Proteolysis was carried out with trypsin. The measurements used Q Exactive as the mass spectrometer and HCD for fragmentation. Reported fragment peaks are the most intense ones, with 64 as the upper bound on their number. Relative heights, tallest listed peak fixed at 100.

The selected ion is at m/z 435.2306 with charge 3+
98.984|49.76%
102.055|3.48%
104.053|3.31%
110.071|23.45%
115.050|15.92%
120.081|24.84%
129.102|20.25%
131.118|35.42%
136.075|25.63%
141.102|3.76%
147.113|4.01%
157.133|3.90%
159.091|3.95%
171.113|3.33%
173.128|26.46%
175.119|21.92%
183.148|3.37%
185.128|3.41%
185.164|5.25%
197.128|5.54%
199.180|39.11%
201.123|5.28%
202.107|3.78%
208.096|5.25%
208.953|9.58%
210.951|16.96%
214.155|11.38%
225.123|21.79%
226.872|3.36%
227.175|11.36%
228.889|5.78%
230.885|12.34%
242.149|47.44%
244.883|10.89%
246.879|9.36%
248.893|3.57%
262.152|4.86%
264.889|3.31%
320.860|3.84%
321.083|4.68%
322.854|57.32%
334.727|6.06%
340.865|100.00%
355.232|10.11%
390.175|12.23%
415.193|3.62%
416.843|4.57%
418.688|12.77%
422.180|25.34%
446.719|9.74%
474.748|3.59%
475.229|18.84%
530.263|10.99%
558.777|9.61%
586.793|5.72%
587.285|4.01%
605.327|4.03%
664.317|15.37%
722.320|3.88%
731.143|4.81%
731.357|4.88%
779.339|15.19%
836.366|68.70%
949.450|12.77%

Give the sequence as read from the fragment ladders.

Since the precursor at m/z 435.2306 has charge 3+, its neutral mass is 1302.670 Da.

Here is the y series, read from the C-terminus and starting from water plus a proton (19.018):
y1 175.119: +156.101 = R
y2 262.152: +87.033 = S
y3 422.180: +160.028 = C(+57.02)
y? 664.317: +242.137 = a gap consistent with E + L/I, or K + N
y? 779.339: +115.022 = D
y? 836.366: +57.027 = G
y? 949.450: +113.084 = L/I
Beyond the last y ion, up to the whole peptide (MH+): 354.23 = residues not identified by this step

The b-ion series, read from the N-terminus, with a start of 1.007 (one proton):
b2 242.149: +241.142 = a gap consistent with L/I + Q
b3 355.232: +113.083 = L/I

Partial sequence: {241.142}LLGD{242.137}C(+57.02)SR. L stands for leucine or isoleucine, which have the same mass.

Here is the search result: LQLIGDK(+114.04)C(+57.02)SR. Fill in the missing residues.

241.142 = LQ (calculated 241.143)
242.137 = K(+114.04) (calculated 242.138)
The peptide's calculated mass is 1302.671 Da.

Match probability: 0.99
Fragment ions: y1 = 175.119 | a2 = 214.155 | b2-NH3 = 225.123 | b2 = 242.149 | y2 = 262.152 | b3 = 355.232 | y5²⁺ = 390.175 | GDK(+114.04) internal = 415.193 | y6²⁺ = 418.688 | y3 = 422.180 | y7²⁺ = 475.229 | y9-H2O²⁺ = 586.793 | y9-NH3²⁺ = 587.285 | y4 = 664.317 | y5 = 779.339 | y6 = 836.366 | y7 = 949.450